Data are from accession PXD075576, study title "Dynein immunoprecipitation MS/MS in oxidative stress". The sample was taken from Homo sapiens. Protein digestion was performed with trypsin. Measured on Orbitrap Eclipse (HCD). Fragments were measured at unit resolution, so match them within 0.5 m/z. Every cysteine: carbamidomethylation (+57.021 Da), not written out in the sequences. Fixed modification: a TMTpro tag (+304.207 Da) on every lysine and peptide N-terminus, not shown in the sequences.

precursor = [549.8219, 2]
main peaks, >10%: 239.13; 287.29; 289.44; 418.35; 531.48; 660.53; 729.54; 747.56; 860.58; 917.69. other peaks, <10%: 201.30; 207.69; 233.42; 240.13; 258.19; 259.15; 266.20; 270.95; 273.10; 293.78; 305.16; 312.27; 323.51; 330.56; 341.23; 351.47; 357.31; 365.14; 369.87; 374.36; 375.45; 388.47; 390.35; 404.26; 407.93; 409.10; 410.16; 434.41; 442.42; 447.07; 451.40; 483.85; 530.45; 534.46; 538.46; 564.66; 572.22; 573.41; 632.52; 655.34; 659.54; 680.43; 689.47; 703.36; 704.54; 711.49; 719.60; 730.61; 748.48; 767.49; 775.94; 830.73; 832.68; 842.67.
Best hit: LLESLGY
Probability correct: 98%
Chemical formula: C45[13C]7H84N8[15N]2O15
Calculated mass: 1097.6293 Da
Precursor mass error: -0.1 ppm
Bonds covered: 6 of 6
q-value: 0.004
Termini: one end was not made by the enzyme
Order not fixed by the main ion series: none
Assigned peaks: 239.13 (y2+) | 418.35 (b1+) | 531.48 (b2+) | 660.53 (b3+) | 747.56 (b4+) | 860.58 (b5+) | 917.69 (b6+) | 729.54 (b4-H2O+) | 842.67 (b5-H2O+) | 390.35 (a1+) | 632.52 (a3+) | 719.60 (a4+) | 730.61 (b4-H2O+ isotope) | 748.48 (b4+ isotope)